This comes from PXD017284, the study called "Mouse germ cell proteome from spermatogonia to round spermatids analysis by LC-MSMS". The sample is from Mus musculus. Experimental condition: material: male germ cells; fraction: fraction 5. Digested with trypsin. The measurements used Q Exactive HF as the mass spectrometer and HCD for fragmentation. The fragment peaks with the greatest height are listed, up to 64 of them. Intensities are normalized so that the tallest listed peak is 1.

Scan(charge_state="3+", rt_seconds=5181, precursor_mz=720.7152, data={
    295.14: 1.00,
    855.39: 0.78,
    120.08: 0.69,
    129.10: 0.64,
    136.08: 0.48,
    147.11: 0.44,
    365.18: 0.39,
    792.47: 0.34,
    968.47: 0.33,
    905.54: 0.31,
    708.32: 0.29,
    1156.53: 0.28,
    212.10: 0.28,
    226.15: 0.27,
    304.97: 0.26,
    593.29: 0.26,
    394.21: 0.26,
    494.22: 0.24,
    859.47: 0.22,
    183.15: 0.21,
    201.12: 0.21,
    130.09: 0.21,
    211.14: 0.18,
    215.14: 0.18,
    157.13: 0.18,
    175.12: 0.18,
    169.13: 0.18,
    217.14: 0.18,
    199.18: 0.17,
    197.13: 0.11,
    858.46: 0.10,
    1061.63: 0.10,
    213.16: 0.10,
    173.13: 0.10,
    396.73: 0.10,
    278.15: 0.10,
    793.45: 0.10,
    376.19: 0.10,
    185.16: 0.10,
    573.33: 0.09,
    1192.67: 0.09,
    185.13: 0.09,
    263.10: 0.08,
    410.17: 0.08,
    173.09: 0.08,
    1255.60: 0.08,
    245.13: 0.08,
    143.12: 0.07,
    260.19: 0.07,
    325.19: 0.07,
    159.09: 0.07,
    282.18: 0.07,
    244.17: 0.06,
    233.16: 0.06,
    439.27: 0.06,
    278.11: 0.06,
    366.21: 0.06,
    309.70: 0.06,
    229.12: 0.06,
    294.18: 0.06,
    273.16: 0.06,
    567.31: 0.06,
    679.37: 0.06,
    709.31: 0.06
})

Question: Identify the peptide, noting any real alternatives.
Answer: LPKPVQELVGMIFDVESMK
Certainty: high

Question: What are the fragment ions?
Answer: 147.11 = y1; 278.15 = y2; 365.18 = y3; 494.22 = y4; 593.29 = y5; 708.32 = y6; 855.39 = y7; 968.47 = y8; 1156.53 = y10; 1255.60 = y11; 211.14 = b2; 792.47 = b7; 396.73 = b7^2; 905.54 = b8; 1061.63 = b10; 1192.67 = b11; 129.10 = y1-H2O; 130.09 = y1-NH3; 183.15 = a2; 169.13 = internal-PV-CO; 185.16 = internal-LV-CO; 197.13 = internal-PV; 201.12 = internal-VE-CO; 213.16 = internal-LV; 217.14 = internal-MI-CO; 226.15 = internal-PK; 229.12 = internal-VE; 245.13 = internal-MI; 263.10 = internal-FD; 325.19 = internal-PVQ; 376.19 = internal-IFD; 679.37 = internal-PKPVQE; 120.08 = imm. F

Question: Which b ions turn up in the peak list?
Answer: b2, b7, b8, b10 and b11.

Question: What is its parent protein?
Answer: Poly [ADP-ribose] polymerase (Parp1, Q921K2), residues 665 to 683.

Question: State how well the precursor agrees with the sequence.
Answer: Theory gives m/z 720.7196; the error is then -6.1 ppm.

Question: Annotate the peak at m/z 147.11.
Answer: The ion y1 accounts for m/z 147.11: the last residue (K), charge 1+.